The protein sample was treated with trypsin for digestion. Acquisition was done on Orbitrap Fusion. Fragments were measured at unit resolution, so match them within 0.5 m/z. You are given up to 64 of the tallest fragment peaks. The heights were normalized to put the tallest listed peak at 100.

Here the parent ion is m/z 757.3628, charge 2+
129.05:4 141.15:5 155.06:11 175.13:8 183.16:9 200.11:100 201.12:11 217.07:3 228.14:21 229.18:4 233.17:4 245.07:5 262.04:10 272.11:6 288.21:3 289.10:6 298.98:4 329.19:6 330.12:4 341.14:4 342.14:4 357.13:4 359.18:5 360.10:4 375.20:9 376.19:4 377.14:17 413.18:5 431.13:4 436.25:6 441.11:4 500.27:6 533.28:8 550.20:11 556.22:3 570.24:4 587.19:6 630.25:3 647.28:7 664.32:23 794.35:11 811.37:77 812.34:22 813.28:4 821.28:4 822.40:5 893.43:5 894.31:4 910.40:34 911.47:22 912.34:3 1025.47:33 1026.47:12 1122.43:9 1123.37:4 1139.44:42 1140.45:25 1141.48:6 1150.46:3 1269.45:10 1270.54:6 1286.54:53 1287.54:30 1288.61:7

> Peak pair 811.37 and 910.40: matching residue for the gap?
Observed 99.03, residue mass 99.07, matched to valine (V).

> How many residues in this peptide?
Residue count: 12.

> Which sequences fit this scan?
1. NIFNDVFNNFNR (confidence 0.99)

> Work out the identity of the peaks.
175.13 y1; 200.11 a2; 228.14 b2; 272.11 y2-NH3; 289.10 y2; 357.13 b3-H2O; 375.20 b3; 436.25 y3; 533.28 y4-NH3; 550.20 y4; 570.24 y9++; 587.19 b5-NH3; 647.28 y5-NH3; 664.32 y5; 794.35 y6-NH3; 811.37 y6; 812.34 y6 iso1; 822.40 a7; 893.43 y7-NH3; 894.31 y7-NH3 iso1; 910.40 y7; 911.47 y7 iso1; 1025.47 y8; 1026.47 y8 iso1; 1122.43 y9-NH3; 1123.37 y9-NH3 iso1; 1139.44 y9; 1140.45 y9 iso1; 1286.54 y10; 1287.54 y10 iso1